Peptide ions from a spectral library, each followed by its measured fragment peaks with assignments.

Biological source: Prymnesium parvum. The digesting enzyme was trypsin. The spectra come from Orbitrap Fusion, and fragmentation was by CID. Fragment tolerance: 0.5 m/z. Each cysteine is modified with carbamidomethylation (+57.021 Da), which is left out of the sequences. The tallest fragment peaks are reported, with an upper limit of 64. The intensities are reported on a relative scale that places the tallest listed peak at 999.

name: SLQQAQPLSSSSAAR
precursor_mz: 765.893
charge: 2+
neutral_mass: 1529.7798
peakList:
  409.4: 177
  414.2: 152
  457.3: 279  # b4+
  464.2: 212
  470.2: 423
  528.2: 367  # b5+
  538.4: 138
  545.2: 152
  556.1: 131
  561.4: 156
  578.3: 295  # y6+
  585.3: 248
  588.6: 154
  591.4: 128
  595.9: 144
  607.8: 130
  608.2: 197
  614.2: 131
  644.2: 156
  650.6: 129
  656.3: 423  # b6+
  665.3: 248  # y7+
  681.3: 185
  683.6: 163
  692.9: 126
  693.6: 190
  708.3: 127
  715.9: 232
  721.9: 134
  733.4: 280
  742.8: 197
  743.7: 231
  746.9: 193
  747.6: 643
  748.3: 342
  750.1: 194
  756.3: 262
  756.8: 999  # prec-H2O++
  758.3: 146
  781.6: 146
  807.5: 128
  809.4: 310
  813.4: 175
  845.4: 180
  866.4: 210  # b8+
  875.1: 198
  875.4: 940  # y9+
  875.9: 137
  876.5: 126
  885.7: 169
  887.4: 176
  974.9: 150
  975.3: 232
  985.8: 156
  988.4: 138
  1003.5: 251  # y10+
  1004.2: 212
  1045.5: 439
  1046.5: 345
  1061.5: 174
  1143.5: 128
  1202.7: 178  # y12+
  1356.5: 146  # b14+
  1392.5: 140
Match probability: 99%